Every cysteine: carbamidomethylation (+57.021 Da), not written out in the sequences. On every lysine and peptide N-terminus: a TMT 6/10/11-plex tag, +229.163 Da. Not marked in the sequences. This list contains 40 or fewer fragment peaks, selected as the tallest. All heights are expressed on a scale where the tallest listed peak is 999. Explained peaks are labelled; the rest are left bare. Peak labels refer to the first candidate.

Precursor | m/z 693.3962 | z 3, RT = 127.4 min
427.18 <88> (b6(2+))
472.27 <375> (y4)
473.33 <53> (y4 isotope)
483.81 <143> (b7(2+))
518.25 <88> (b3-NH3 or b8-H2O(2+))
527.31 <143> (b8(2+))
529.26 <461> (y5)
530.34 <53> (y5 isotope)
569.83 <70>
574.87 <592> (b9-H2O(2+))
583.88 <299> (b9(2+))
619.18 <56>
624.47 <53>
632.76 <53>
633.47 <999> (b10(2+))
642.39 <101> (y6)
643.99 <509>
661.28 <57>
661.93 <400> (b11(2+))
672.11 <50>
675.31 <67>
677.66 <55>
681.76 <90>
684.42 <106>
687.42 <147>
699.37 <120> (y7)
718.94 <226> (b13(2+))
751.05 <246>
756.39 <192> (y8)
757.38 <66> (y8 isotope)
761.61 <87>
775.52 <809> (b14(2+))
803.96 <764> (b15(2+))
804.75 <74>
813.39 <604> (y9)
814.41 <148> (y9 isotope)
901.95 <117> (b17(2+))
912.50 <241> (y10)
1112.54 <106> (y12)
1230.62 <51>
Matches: {"APHNGFLSLVGGGLGPVTR": "99%"}
Monoisotopic mass: 2077.1635 Da | Intensity explained: 80% | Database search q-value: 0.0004 | Precursor neutral mass: 2077.167 Da | Order not fixed by the main ion series: A1-F6, P16-V17, T18-R19

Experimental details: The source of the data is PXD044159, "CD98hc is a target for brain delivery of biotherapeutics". The sample derives from Homo sapiens. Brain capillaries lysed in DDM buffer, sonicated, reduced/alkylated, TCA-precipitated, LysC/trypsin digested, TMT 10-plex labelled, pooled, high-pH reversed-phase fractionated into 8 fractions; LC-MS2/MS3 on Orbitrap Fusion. Proteolytic enzyme: trypsin. Precursors were fragmented using CID; instrument: Orbitrap Fusion. Fragment m/z values are accurate only to about 0.5.